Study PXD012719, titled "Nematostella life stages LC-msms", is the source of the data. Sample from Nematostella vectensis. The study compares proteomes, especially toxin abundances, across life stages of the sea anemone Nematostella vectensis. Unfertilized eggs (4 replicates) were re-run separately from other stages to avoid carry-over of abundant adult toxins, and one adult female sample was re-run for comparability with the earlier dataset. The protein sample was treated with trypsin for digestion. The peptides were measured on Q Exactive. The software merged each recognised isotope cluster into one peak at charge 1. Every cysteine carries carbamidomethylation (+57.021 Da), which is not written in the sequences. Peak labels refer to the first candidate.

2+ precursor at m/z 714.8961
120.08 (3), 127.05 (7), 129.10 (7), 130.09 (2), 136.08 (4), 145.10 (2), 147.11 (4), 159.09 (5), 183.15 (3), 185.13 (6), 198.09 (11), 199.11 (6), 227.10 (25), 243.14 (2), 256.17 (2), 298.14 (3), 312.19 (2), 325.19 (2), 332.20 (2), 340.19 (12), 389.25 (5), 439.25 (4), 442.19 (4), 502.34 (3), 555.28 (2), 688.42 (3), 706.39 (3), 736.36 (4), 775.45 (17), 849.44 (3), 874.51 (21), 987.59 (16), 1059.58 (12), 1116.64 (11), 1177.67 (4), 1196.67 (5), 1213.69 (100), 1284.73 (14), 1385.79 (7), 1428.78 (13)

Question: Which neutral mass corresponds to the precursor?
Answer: In daltons, 1427.778, from (m/z − 1.00728) × 2.

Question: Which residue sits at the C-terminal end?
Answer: It is lysine (K).

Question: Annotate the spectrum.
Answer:
mz,ion
129.10,y1-H2O
130.09,y1-NH3
147.11,y1
159.09,Imm-W
198.09,b2-H2O
199.11,int(PE-CO)
227.10,int(PE)
243.14,int(NK)
298.14,int(APE)
340.19,int(PEI)
389.25,y3
439.25,int(PEIV)
442.19,b4
502.34,y4
555.28,b5
688.42,y5
706.39,p-NH3++
775.45,y6
874.51,y7
987.59,y8
1116.64,y9
1196.67,y10-NH3
1213.69,y10
1284.73,y11
1428.78,p

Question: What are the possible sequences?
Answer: (+43.01)-TAPEIVSWLNKK (very likely, 90%)

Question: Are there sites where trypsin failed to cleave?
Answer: 1, on the C-terminal side of K11.

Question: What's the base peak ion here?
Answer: The peak at m/z 1213.69 is y10: the last 10 residues (PEIVSWLNKK), charge 1+.

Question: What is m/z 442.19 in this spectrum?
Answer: Ion: b4. m/z: 442.19. Corresponds to the first 4 residues (TAPE), charge 1+.